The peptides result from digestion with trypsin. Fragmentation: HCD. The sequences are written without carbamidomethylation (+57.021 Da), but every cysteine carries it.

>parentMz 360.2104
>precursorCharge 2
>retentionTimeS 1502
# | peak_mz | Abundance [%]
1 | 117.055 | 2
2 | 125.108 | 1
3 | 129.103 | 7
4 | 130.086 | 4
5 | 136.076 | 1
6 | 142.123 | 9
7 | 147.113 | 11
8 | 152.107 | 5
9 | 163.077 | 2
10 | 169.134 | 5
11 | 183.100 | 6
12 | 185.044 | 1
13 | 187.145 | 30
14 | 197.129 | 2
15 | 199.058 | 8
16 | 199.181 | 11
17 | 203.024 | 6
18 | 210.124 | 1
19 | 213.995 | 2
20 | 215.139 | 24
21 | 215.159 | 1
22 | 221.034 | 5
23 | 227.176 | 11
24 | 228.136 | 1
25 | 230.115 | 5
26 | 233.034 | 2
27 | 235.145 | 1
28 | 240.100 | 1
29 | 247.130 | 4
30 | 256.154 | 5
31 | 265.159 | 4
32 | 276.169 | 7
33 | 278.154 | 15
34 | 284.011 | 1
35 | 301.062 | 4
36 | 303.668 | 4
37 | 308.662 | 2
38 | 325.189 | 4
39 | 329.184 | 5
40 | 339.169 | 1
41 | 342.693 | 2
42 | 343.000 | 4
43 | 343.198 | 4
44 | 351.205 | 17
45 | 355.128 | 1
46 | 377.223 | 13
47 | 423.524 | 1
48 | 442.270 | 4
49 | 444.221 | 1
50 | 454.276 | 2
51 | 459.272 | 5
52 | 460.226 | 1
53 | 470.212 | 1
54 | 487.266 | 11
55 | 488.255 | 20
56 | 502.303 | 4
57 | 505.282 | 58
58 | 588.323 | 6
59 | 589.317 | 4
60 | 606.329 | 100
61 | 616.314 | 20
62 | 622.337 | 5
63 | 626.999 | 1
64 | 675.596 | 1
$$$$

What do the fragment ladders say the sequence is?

The precursor at m/z 360.2104 with charge 2+ has a neutral mass of 718.406 Da.

y ladder, read from the C-terminal end, beginning with water plus a proton (19.018):
y1 147.113: +128.095 = K
y2 278.154: +131.041 = M
y3 377.223: +99.069 = V
y4 505.282: +128.059 = Q
y5 606.329: +101.047 = T
Gap from the last y ion to MH+: 113.08 = L/I

b fragments, read from the N-terminus, starting with one proton (1.007):
b2 215.139: +214.132 = a gap that could be L/I + T
b3 343.198: +128.059 = Q
b4 442.270: +99.072 = V
The whole peptide (MH+ - H2O) lies 259.13 above the last b ion, matching a gap that could be K + M

Matched peptide: LTQVMK. Calculated mass: 718.405 Da. Note that the steps do not separate L from I.

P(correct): 98%
Fragment matches:
y1	147.11
y2	278.15
y3	377.22
y4	505.28
y5	606.33
y5^2	303.67
b2	215.14
b3	343.20
b4	442.27
y1-H2O	129.10
y1-NH3	130.09
y4-NH3	488.26
y5-H2O	588.32
b2-H2O	197.13
b3-H2O	325.19
a2	187.15
prec-H2O^2	351.21
int. QV	228.14
int. TQ	230.12
int. TQV	329.18
int. TQVM	460.23